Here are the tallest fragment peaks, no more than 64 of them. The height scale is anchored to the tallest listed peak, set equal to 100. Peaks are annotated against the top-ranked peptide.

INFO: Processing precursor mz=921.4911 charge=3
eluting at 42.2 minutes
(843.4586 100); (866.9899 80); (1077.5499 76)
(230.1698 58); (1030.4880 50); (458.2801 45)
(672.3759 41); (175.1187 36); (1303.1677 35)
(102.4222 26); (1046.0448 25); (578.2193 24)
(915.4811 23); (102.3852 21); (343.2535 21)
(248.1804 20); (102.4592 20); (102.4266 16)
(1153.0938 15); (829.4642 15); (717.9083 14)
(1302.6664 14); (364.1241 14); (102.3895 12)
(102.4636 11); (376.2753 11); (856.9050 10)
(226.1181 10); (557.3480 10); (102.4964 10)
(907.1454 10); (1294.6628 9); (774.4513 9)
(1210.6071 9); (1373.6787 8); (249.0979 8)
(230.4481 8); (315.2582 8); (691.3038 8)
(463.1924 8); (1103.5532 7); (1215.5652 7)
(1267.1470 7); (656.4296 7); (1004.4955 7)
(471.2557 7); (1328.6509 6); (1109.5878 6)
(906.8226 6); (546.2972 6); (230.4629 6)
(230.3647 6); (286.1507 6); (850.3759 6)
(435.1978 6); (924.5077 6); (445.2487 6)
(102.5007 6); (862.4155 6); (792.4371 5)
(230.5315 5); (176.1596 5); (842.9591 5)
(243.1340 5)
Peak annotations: 175.12 is y1, 230.17 is whole tag, 286.15 is y2-NH3, 315.26 is a1, 343.25 is b1, 445.25 is y4, 458.28 is b2, 546.30 is y5, 557.35 is b3, 656.43 is GQLK[TMT6plex] internal, 672.38 is b4, 717.91 is y11++, 774.45 is y12++, 792.44 is y7, 843.46 is b11++, 866.99 is y14++, 915.48 is precursor-H2O+++, 924.51 is y15++, 1030.49 is b7, 1046.04 is y17++, 1077.55 is y10, 1103.55 is y18++, 1153.09 is y19++, 1210.61 is y20++, 1215.57 is b9, 1294.66 is b20++, 1328.65 is b10
Rank 1: [TMT6plex]-LDVDNEDGQLK[TMT6plex]PGMFVTAAQR
Assignment confidence: very high
Modifications: a TMT 6/10/11-plex tag on the N-terminus and a TMT 6/10/11-plex tag on K11
Mass error: +1.5 ppm
Matched intensity: 63%
Neutral mass: 2761.451 Da
Stretches of unproven order: N5-E6, G8-Q9, P12-M14, F15-V16, A18-Q20

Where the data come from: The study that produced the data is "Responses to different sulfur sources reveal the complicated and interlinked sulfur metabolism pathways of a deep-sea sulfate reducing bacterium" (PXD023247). Sampled organism(s): Oceanidesulfovibrio marinus. Recorded for this sample: run type: fraction series; strain: CS1; material: cells. Enzymatic digestion was performed using trypsin. Note that the data were acquired on Q Exactive Plus with HCD fragmentation.